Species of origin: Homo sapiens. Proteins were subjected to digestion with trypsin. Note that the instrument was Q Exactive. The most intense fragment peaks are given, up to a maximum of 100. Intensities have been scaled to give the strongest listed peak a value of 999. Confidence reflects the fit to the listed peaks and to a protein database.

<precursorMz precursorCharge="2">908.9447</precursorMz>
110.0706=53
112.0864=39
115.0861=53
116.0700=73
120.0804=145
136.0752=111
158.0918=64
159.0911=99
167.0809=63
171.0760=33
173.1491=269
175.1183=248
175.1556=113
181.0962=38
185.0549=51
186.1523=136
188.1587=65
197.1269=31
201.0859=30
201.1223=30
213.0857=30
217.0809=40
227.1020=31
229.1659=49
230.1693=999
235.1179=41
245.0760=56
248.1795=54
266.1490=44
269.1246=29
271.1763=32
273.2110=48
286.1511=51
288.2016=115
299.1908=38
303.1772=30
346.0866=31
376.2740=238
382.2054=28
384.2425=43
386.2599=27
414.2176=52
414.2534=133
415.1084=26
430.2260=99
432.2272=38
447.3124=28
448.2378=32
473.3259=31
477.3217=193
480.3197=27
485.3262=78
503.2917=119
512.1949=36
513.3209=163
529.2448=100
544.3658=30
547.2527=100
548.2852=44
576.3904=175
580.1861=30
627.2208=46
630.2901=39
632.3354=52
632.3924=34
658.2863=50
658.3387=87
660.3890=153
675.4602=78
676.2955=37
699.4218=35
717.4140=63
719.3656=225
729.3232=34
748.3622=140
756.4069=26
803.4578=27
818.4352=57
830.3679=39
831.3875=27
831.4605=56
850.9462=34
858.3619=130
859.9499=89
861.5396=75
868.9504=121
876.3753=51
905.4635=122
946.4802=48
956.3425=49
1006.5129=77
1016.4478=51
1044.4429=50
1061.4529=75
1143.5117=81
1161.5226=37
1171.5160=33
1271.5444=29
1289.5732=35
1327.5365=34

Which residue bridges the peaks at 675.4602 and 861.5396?
Taking the difference yields 186.0794, in agreement with tryptophan (W), residue mass 186.0793.

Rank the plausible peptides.
  (tmt)-S(ph)DDEAEWVVTK(tmt), high

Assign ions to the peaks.
mz,ion
376.2740,y1
477.3217,y2
576.3904,y3
675.4602,y4
861.5396,y5
512.1949,b2
627.2208,b3
956.3425,b6
414.2176,b2-98
529.2448,b3-98
658.2863,b4-98
729.3232,b5-98
858.3619,b6-98
1044.4429,b7-98
1143.5117,b8-98
859.9499,parent-98^2
159.0911,imm. W
230.1693,tag ion